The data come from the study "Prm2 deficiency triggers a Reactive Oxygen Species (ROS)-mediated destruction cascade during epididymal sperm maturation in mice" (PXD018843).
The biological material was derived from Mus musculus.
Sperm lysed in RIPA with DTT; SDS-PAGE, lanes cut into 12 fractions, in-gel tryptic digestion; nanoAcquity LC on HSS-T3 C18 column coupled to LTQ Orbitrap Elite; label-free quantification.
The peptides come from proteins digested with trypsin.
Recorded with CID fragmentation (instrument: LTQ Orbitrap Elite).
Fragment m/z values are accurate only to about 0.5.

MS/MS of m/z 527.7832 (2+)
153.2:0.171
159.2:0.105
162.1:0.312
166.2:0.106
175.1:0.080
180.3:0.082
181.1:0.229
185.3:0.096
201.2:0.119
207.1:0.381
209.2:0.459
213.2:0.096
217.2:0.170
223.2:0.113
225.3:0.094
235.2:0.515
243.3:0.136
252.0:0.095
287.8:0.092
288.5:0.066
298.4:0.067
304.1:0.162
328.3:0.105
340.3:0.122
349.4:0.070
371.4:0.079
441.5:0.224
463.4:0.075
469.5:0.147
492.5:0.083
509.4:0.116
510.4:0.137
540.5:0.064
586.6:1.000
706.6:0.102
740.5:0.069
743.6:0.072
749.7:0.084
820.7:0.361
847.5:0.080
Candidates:
* FSAYPALASK: very likely
PTMs: none; Theoretical neutral mass: 1053.5495 Da; Explained intensity: 43%; Bond coverage: 3 of 9; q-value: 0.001; Neutral mass: 1053.552 Da
Interpreted peaks: 207.1 (a2), 217.2 (b2-18 or y2-17), 235.2 (b2), 441.5 (a4), 469.5 (b4), 586.6 (y6), 749.7 (y7), 820.7 (y8)